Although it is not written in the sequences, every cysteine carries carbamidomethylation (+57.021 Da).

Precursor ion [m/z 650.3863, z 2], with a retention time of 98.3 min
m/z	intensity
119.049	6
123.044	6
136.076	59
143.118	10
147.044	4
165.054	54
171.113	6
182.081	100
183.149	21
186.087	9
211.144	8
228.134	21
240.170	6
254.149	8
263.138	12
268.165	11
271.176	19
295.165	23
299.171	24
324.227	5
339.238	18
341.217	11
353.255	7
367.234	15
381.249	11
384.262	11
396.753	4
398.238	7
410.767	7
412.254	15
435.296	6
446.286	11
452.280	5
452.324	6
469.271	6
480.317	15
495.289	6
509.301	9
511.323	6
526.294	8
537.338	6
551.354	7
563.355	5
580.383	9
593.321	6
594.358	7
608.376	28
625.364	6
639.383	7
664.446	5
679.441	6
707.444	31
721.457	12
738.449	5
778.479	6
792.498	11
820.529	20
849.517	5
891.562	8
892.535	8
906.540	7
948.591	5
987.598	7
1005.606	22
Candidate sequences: {"VGPIIGAVLAGGLY": 0.99}
Mods: none
Elemental formula: C62H102N14O16
Precursor mass error: -1.4 ppm
Intensity explained: 63%
From protein: Aquaporin-4 (AQP4, P55087)
Position in protein: 235-248
Organism: Homo sapiens
Precursor neutral mass: 1298.758 Da
Identified fragments:
119.049	6	?
123.044	6	?
136.076	59	imm Y
143.118	10	int. IG-28
147.044	4	?
165.054	54	?
171.113	6	int. IG
182.081	100	y1
183.149	21	int. PI-28
186.087	9	int. AGG
211.144	8	int. PI
228.134	21	int. GAV
240.170	6	?
254.149	8	b3
263.138	12	?
268.165	11	int. GPI
271.176	19	?
295.165	23	y2
299.171	24	int. LAGG
324.227	5	int. PII
339.238	18	a4
341.217	11	int. IGAV
353.255	7	?
367.234	15	b4
381.249	11	int. GPII
384.262	11	?
396.753	4	?
398.238	7	?
410.767	7	?
412.254	15	?
435.296	6	?
446.286	11	?
452.280	5	?
452.324	6	a5
469.271	6	?
480.317	15	b5
495.289	6	?
509.301	9	?
511.323	6	?
526.294	8	?
537.338	6	b6
551.354	7	int. PIIGAV
563.355	5	?
580.383	9	a7
593.321	6	?
594.358	7	?
608.376	28	b7
625.364	6	?
639.383	7	?
664.446	5	?
679.441	6	?
707.444	31	b8
721.457	12	?
738.449	5	?
778.479	6	?
792.498	11	?
820.529	20	b9
849.517	5	?
891.562	8	b10
892.535	8	?
906.540	7	?
948.591	5	b11
987.598	7	b12-18
1005.606	22	b12

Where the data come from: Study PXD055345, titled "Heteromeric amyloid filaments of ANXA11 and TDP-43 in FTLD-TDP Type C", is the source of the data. Sample species: Homo sapiens. Conditions of this sample: material: prefrontal cortex, sarkosyl-insoluble filament extract; clinical group: FTLD-TDP type C; extract: sarkosyl-insoluble, chymotrypsin digest; fraction: 4. Protease: chymotrypsin. Fragment spectra were generated by HCD and measured on Q Exactive Plus.